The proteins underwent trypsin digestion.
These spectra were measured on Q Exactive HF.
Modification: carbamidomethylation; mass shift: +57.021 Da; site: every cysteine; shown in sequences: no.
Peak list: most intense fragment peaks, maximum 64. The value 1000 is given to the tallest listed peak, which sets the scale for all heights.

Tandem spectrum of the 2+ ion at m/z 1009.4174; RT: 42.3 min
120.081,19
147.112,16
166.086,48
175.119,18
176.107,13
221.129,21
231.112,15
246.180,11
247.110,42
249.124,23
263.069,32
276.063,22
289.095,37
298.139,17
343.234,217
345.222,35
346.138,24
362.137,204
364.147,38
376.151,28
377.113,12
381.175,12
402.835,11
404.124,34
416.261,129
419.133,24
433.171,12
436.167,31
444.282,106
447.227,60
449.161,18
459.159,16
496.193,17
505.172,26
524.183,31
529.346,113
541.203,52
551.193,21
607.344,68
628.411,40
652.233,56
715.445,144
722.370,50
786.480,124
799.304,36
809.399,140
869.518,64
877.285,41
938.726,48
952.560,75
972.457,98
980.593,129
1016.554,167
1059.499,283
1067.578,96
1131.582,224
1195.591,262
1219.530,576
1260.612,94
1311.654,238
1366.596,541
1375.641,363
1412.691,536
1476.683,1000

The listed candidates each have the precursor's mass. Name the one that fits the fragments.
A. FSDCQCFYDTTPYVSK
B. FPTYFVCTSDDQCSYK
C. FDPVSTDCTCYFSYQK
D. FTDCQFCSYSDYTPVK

Choose D, FTDCQFCSYSDYTPVK. Tally of matched b and y ions: 1 for A, 1 for B, 1 for C and 16 for D.

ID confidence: firm, 99%
Peak assignments:
mz,ion
147.112,y1
246.180,y2
343.234,y3
444.282,y4
607.344,y5
722.370,y6
809.399,y7
972.457,y8
1059.499,y9
1219.530,y10
1366.596,y11
249.124,b2
364.147,b3
524.183,b4
652.233,b5
799.304,b6
231.112,b2-H2O
346.138,b3-H2O
221.129,a2
377.113,int(TDC)
404.124,int(DCQ)
436.167,int(CQF)
505.172,int(TDCQ)
551.193,int(DCQF)
120.081,imm. F